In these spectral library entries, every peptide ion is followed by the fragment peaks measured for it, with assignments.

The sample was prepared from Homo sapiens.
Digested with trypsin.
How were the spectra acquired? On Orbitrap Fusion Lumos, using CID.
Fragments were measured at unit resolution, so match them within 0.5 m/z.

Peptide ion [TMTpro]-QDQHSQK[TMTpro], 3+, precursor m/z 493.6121
(487.7) 9999 (prec-H2O^3+)
(548.3) 8144 (b2)
(457.5) 7402 (y5-H2O^2+)
(466.3) 6357 (y5^2+)
(666.4) 2661 (y3)
(451.3) 2424 (y1)
(450.6) 1937 (b5^2+)
(407.3) 1575 (b4^2+)
(484.8) 1543
(676.3) 1352 (b3)
(393.3) 1338
(579.3) 1322 (y2)
(659.7) 1213
(661.9) 1199
(461.0) 1169
(549.2) 1158 (b2 13C)
(660.5) 1014
(458.2) 978
(402.3) 954 (y4^2+)
(478.5) 953
(477.4) 894
(474.1) 882
(662.9) 867
(481.6) 854
(667.4) 814 (y3 13C)
(482.5) 810
(469.3) 723
(448.5) 684
(449.4) 671
(445.0) 591
(514.6) 526
(470.7) 493
(473.1) 475
(653.7) 459
(471.9) 436
(475.3) 427
(479.5) 421
(441.6) 413
(515.2) 408
(547.3) 393
(524.0) 366
(436.9) 358
(464.1) 357
(474.7) 334
(461.8) 328
(489.0) 309
(398.3) 308
(470.1) 306
(433.4) 301
(266.1) 299
(319.9) 287
(442.4) 287
(459.2) 285
(388.4) 283
(452.3) 280 (y1 13C)
(467.3) 274
(677.3) 272 (b3 13C)
(484.0) 271
(427.9) 264
(506.0) 260
(465.5) 250
(322.0) 242
(444.0) 238
(580.3) 237 (y2 13C)
Chance of being right: 99%

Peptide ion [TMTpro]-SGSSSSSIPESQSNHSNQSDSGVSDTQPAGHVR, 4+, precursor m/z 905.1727
(1311.3) 9999 (y25^2+)
(636.3) 5234 (y6)
(888.4) 4668
(874.7) 4597 (y25^3+)
(1312.2) 3711
(997.5) 3244 (b8)
(1067.5) 2610 (y10)
(866.5) 2228 (b7-H2O)
(887.4) 2101
(1154.8) 2082 (y22^2+ or b20^2+)
(868.8) 1725
(1276.2) 1725 (b23^2+)
(637.3) 1647 (y6 13C)
(1302.7) 1636
(884.4) 1538 (b7)
(979.5) 1507 (b8-H2O)
(980.5) 1462
(1226.9) 1407 (b22^2+)
(764.3) 1243 (y7)
(998.4) 1229 (b8 13C)
(1053.5) 1169 (b18^2+)
(1068.5) 1114 (y10 13C)
(1198.8) 1042
(688.4) 956
(433.6) 942
(865.4) 917 (y8)
(981.5) 886
(1148.7) 847 (b32^3+)
(867.3) 784 (b7-H2O 13C)
(656.0) 736
(1115.9) 681
(1262.8) 654 (y24^2+)
(1217.7) 612
(990.0) 605
(1153.7) 588
(1189.3) 565
(1097.7) 561
(885.4) 557 (b7 13C)
(534.4) 539 (y10^2+)
(1377.3) 535 (b25^2+)
(1090.8) 528
(490.2) 513
(671.3) 511
(856.5) 510
(1096.8) 509
(491.0) 502
(468.2) 493 (y4)
(1277.0) 491
(1491.7) 488 (b27^2+)
(1303.7) 476
(1145.9) 461
(870.3) 461
(656.9) 454
(993.7) 431
(623.3) 424 (b4)
(765.3) 421 (y7 13C)
(1088.1) 420
(514.3) 418
(710.3) 410 (b5)
(1155.6) 409
(539.2) 408 (y5)
(889.3) 402
(1301.8) 402
(1319.9) 400
Chance of being right: 99%

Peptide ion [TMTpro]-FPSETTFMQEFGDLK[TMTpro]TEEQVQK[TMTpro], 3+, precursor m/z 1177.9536
(1541.0) 9999 (y21^2+)
(1689.1) 7621
(1686.1) 6113
(1541.7) 5219
(1134.6) 5024
(1477.2) 4018 (b20^2+)
(1689.8) 3977
(452.3) 3794 (b1)
(856.1) 3691 (y16^3+ or y9^2+)
(1688.0) 3401
(1133.9) 3300
(1652.2) 2541
(1299.3) 2202 (b17^2+)
(1519.6) 2146
(1165.7) 2143 (y7)
(935.4) 2140 (y5)
(1364.0) 2046 (b18^2+)
(451.3) 1986 (y1)
(1687.2) 1976
(1027.5) 1888
(1821.8) 1870 (b13)
(1015.6) 1811 (y12^2+)
(1234.8) 1798 (b16^2+)
(1245.6) 1719 (b8)
(1449.0) 1669 (y19^2+)
(1160.6) 1656
(1146.7) 1645
(1209.0) 1645
(507.3) 1617
(1076.8) 1589
(917.6) 1560
(1200.5) 1556
(1080.2) 1555 (y13^2+)
(1089.5) 1531
(1123.7) 1520
(1373.2) 1516
(1210.0) 1473
(1283.5) 1448 (y16^2+)
(1384.7) 1427 (y18^2+)
(579.3) 1410 (y2)
(1166.7) 1382 (y7 13C)
(1184.4) 1371 (b15^2+)
(806.5) 1360 (y4)
(1426.2) 1345
(1111.0) 1329
(1265.7) 1323
(1351.5) 1288
(1690.9) 1286
(1115.5) 1279
(1323.3) 1265
(791.3) 1263
(1503.7) 1255
(1477.8) 1222
(1139.2) 1209
(1597.8) 1209 (y8)
(1427.9) 1202 (b19^2+)
(562.3) 1163 (y2-NH3)
(1711.8) 1141
(1677.9) 1062
(1804.7) 1030
(1532.2) 1013
(957.6) 1008
(1502.7) 1008 (b10)
(1376.5) 1001
Chance of being right: 99%

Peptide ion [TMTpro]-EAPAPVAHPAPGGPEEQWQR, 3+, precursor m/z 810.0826
(1351.6) 9999 (y12)
(1352.6) 9257 (y12 13C)
(623.5) 8505 (b10^2+)
(940.6) 8363 (b7)
(539.5) 7353 (b8^2+)
(1183.5) 6113 (y10)
(592.5) 5864 (y10^2+)
(1184.5) 5522 (y10 13C)
(673.4) 4423 (b4)
(676.5) 4160 (y12^2+)
(941.5) 4096 (b7 13C)
(1077.5) 3672 (b8)
(525.5) 3310
(1137.1) 3303
(736.1) 2729 (y13-H2O^2+)
(1134.8) 2425
(1078.6) 2331 (b8 13C)
(1353.6) 2209
(869.5) 2147 (b6)
(1138.2) 1709
(505.3) 1625 (b2)
(588.0) 1561 (b9^2+)
(674.3) 1537 (b4 13C)
(385.8) 1468 (b5^2+)
(870.5) 1422 (b6 13C)
(745.1) 1420 (y13^2+)
(746.2) 1256
(906.6) 1252 (b16^2+)
(1135.5) 1237
(435.5) 1194
(801.4) 1144
(617.3) 1134 (y4)
(1254.6) 1105 (y11)
(1185.5) 1026
(942.5) 1005
(878.6) 970 (y16^2+)
(841.7) 960 (b15^2+)
(962.6) 897 (y18^2+)
(624.5) 896
(609.4) 879
(1255.6) 871 (y11 13C)
(1127.7) 862 (b19^2+)
(792.3) 834
(434.4) 829
(842.5) 809
(998.4) 776
(1086.6) 721 (y9)
(1029.4) 700 (y8)
(939.6) 646
(526.8) 643
(700.7) 633 (b12^2+)
(778.8) 628
(781.1) 624
(1049.6) 586 (a8)
(780.1) 572
(593.5) 535
(972.5) 529 (y7)
(970.6) 507 (b17^2+)
(628.1) 493 (y11^2+)
(288.1) 454
(471.2) 453 (y3-H2O)
(610.4) 441
(787.1) 431
(656.7) 418
Chance of being right: 99%

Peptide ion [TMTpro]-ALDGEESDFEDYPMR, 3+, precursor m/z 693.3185
(644.4) 9999 (y10^2+ or b4-NH3)
(790.5) 2029 (b5)
(451.3) 1586 (b6-H2O^2+)
(678.6) 1323
(635.4) 1163
(498.2) 916
(580.4) 764 (y9^2+)
(675.3) 749
(684.3) 731
(838.5) 494 (b12^2+)
(837.4) 420
(403.2) 407 (y3)
(957.4) 351 (y7)
(676.3) 311
(708.3) 276
(538.3) 241
(643.5) 234 (b4-H2O)
(935.3) 221
(757.0) 219 (b11^2+)
(430.3) 215
(681.3) 210 (y5)
(429.2) 198
(587.3) 187
(859.5) 185
(566.3) 160
(657.3) 158
(672.6) 155
(810.3) 154
(460.3) 148
(480.2) 146
(806.3) 141
(1121.5) 126 (b8)
(634.7) 124
(626.3) 123
(595.4) 118
(939.5) 118
(633.4) 115
(300.2) 114
(673.7) 113
(747.7) 112
(562.3) 104
(919.5) 103
(463.2) 103
(791.6) 102 (b5 13C)
(665.3) 101
Chance of being right: 99%

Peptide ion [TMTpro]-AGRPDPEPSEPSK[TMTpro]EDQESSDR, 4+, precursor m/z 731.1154
(401.4) 9999 (b5^2+)
(1061.3) 8964 (y16^2+)
(1062.0) 4360
(923.0) 2402
(948.3) 1565 (y14^2+ or y8-NH3)
(1062.6) 1422
(921.6) 1395
(916.8) 1383 (b20^3+)
(402.3) 853
(949.0) 819
(791.6) 652 (y11^2+)
(514.5) 600 (b7^2+)
(722.4) 560
(721.3) 487 (y6)
(682.4) 465
(1052.3) 454
(645.3) 400
(647.4) 385
(923.9) 369
(713.4) 329
(365.5) 326
(792.4) 324
(641.3) 320
(670.9) 319 (b10^2+)
(642.3) 277
(643.3) 254
(820.6) 246
(1401.7) 227
(698.5) 225
(572.3) 205 (b3-NH3)
(801.4) 202 (b5)
(1063.4) 201
(573.4) 195
(646.4) 193
(704.4) 189
(295.2) 187
(1021.3) 175
(1947.7) 165
(688.3) 165
(653.6) 155
(648.3) 154
(1306.7) 152
(723.4) 151
(802.5) 147
(1301.7) 146
(683.1) 145
(569.3) 145
(949.8) 134
(917.8) 127
(705.2) 125
(1052.9) 121
(685.5) 121
(1400.7) 121
(644.3) 113
(777.5) 112
(464.3) 110
(1053.6) 108
(352.3) 106
(932.0) 106
(918.8) 105
(696.2) 104
(878.2) 104
(714.4) 103
(899.3) 101
Chance of being right: 99%